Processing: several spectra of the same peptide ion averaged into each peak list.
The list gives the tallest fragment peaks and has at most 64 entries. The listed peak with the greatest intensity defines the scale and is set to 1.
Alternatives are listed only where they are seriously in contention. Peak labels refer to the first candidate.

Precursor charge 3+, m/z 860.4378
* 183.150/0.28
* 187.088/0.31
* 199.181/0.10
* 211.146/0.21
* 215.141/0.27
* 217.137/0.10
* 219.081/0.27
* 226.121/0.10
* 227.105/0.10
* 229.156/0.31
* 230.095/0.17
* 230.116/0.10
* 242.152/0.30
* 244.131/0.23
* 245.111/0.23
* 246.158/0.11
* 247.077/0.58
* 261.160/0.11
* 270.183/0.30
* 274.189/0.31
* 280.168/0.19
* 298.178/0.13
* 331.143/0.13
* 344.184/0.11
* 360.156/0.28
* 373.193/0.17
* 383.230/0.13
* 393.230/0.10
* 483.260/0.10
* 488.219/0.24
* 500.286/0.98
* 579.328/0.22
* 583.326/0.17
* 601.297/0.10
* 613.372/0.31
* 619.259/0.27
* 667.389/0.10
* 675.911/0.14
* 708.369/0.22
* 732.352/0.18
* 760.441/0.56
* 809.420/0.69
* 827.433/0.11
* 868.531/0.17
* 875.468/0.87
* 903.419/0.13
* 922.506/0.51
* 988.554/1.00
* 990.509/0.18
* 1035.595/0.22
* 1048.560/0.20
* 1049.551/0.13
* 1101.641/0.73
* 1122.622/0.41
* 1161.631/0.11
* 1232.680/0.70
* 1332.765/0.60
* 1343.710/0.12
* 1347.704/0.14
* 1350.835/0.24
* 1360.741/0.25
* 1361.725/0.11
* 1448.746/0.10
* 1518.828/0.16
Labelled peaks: 809.420 y7, 1332.765 y12, 922.506 y8, 1122.622 y10, 708.369 y6, 579.328 y5, 1035.595 y9, 1518.828 y14, 331.143 b2, 246.158 y2, 393.230 y3
Call: WT(carb)SQSSLDLGEPLSLITESVFAR
Certainty: very high
PTMs: carbamylation on T2
Share of listed intensity explained: 20%
Order not shown by the fragments: W1-T2, S3-L9, G10-E11, P12-L13, S19-V20, A22-R23

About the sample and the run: The sample was taken from Escherichia coli. Precursor fragmentation: HCD.